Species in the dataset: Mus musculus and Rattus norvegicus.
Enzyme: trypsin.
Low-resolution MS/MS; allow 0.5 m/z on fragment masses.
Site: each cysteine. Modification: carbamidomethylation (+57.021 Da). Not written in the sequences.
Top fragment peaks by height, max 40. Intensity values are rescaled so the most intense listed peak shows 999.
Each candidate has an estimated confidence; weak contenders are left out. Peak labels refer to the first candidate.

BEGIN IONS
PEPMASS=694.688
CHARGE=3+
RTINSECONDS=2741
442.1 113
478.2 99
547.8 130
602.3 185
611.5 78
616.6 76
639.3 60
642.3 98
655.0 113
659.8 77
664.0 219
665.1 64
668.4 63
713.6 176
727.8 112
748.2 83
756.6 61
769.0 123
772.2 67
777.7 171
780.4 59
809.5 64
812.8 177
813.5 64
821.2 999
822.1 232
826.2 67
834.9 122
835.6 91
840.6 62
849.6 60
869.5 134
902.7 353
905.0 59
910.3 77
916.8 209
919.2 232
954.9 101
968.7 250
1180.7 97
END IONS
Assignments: {"821.2": "y14 2+", "902.7": "y15 2+", "968.7": "b16 2+", "919.2": "b15 2+", "664.0": "y11 2+", "602.3": "y15 3+", "812.8": "b13 2+", "713.6": "y12 2+", "777.7": "y13 2+", "869.5": "b14 2+", "547.8": "y14 3+", "442.1": "b3", "655.0": "y11-H2O 2+", "478.2": "y8 2+", "748.2": "b12 2+", "840.6": "y7", "639.3": "b5-H2O"}
Candidate: [Formyl]-SYYSQVNKEDRPELVVK, 80%; else S[Formyl]YYSQVNKEDRPELVVK, 5%; else something else, 15%
Too few site-determining ions to place the modification firmly.
Observed mass: 2081.042 Da